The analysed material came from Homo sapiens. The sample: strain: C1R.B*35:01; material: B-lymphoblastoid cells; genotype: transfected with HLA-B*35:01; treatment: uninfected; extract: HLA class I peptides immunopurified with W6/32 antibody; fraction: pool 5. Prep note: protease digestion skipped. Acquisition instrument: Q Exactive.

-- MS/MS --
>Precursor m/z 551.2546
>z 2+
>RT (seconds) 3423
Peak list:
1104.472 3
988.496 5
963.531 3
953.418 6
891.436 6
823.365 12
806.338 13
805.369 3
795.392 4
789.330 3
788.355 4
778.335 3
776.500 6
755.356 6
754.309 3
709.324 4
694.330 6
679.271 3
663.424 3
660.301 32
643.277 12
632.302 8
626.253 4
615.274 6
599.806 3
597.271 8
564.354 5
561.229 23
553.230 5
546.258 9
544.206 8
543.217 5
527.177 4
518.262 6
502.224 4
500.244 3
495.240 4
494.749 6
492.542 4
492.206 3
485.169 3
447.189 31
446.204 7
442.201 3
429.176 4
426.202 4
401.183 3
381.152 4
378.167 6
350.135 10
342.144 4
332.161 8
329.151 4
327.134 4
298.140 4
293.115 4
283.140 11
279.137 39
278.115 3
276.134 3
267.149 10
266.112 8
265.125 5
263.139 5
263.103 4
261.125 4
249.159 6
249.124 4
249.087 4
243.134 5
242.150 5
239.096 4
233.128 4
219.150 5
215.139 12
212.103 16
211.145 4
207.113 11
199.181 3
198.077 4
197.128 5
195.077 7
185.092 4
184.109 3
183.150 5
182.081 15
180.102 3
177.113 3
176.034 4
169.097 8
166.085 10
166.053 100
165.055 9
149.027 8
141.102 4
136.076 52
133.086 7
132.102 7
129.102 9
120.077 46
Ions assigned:
* 166.053 = y1
* 136.076 = immonium Y
* 279.137 = y2
* 660.301 = b6
* 447.189 = internal-PAYD
* 561.229 = b5
* 212.103 = b2
* 806.338 = b7-NH3
* 823.365 = b7
* 215.139 = y2-CH4SO
* 643.277 = b6-NH3
* 283.140 = b3
* 350.135 = internal-AYD
* 546.258 = internal-PAYDV
* 632.302 = a6
* 332.161 = internal-PAY
* 544.206 = b5-NH3
* 169.097 = internal-PA
* 266.112 = b3-NH3
* 446.204 = b4
* 195.077 = b2-NH3
* 755.356 = y6-CH4SO
* 378.167 = internal-YDV
* 263.139 = internal-VY
* 543.217 = b5-H2O
* 141.102 = internal-PA-CO
* 261.125 = y2-H2O
* 429.176 = b4-NH3
* 709.324 = internal-PAYDVY
* 184.109 = a2
* 442.201 = y3
Sequence: NPAYDVYLM(ox)
Chance of being right: 99%
Next best: n/a
Molecular formula: C50H72N10O16S | Theoretical neutral mass: 1100.4848 Da | Error: +8.9 ppm | Share of listed intensity explained: 56% | Bonds covered: 7 of 8 | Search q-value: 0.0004 | Protein match: Nuclear pore membrane glycoprotein 210 (NUP210, Q8TEM1) | Position in protein: 246-254 | Species: Homo sapiens | Measured neutral mass: 1100.495 Da | Order not fixed by the main ion series: N1-P2